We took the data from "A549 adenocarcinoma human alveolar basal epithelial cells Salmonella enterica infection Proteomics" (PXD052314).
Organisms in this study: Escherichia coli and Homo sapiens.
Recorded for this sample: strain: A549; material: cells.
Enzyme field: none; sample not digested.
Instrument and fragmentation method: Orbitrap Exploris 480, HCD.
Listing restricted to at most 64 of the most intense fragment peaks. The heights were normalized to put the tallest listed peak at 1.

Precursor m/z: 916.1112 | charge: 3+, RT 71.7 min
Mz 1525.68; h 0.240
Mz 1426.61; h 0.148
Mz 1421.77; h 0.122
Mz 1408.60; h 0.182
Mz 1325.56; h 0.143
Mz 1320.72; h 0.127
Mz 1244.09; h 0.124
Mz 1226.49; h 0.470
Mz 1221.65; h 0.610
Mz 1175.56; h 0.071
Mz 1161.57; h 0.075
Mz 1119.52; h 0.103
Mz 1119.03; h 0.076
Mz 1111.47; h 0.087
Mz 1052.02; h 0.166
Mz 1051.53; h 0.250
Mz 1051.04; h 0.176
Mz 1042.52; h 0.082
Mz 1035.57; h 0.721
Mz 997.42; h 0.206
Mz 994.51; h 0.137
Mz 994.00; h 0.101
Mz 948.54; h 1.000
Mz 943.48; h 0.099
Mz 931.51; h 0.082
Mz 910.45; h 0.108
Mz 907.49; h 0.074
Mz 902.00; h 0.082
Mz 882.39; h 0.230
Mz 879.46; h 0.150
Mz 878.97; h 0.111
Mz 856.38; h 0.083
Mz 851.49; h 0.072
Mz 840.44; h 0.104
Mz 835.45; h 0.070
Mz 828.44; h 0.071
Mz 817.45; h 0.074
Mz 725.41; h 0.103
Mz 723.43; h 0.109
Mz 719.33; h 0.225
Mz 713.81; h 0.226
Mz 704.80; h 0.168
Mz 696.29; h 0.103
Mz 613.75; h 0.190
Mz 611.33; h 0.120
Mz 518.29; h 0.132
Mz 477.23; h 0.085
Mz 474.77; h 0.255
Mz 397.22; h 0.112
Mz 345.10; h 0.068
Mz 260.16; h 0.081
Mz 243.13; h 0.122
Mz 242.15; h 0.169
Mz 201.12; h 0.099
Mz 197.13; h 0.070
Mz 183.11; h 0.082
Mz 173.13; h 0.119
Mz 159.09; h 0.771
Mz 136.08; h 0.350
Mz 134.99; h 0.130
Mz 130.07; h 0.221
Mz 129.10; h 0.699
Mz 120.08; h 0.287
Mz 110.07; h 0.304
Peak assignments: imm(H) (110.07) | imm(F) (120.08) | imm(Y) (136.08) | imm(W) (159.09) | internal-VT-CO (173.13) | internal-VT-H2O (183.11) | internal-VT (201.12) | y2-H2O+ (242.15) | y2-NH3+ (243.13) | y2+ (260.16) | internal-DND (345.10) | y3+ (397.22) | y8++ (474.77) | b3+ (477.23) | y9++ (518.29) | y10++ (611.33) | b9++ (613.75) | b11-H2O++ (704.80) | b11++ (713.81) | b5+ (719.33) | y6+ (723.43) | y7+ (851.49) | b13++ (856.38) | b6+ (882.39) | y8-NH3+ (931.51) | y8+ (948.54) | b7+ (997.42) | y9+ (1035.57) | b8+ (1111.47) | b19++ (1175.56) | y10+ (1221.65) | b9+ (1226.49) | b20++ (1244.09) | y11+ (1320.72) | b10+ (1325.56) | b11-H2O+ (1408.60) | y12+ (1421.77) | b11+ (1426.61) | b12+ (1525.68)
Proposed peptide: [+42.0106]-MFRNQYDNDVTVWSPQGRIHQI
Assignment confidence: very strong, 99%
Modifications: acetylation on the N-terminus | Calculated monoisotopic mass: 2745.3082 Da | Intensity explained: 72% | Bond coverage: 15 of 21 | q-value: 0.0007 | Taxon: Homo sapiens | Observed mass: 2745.312 Da | Residues the ladder does not order: M1-R3, N4-Q5, G17-I19, Q21-I22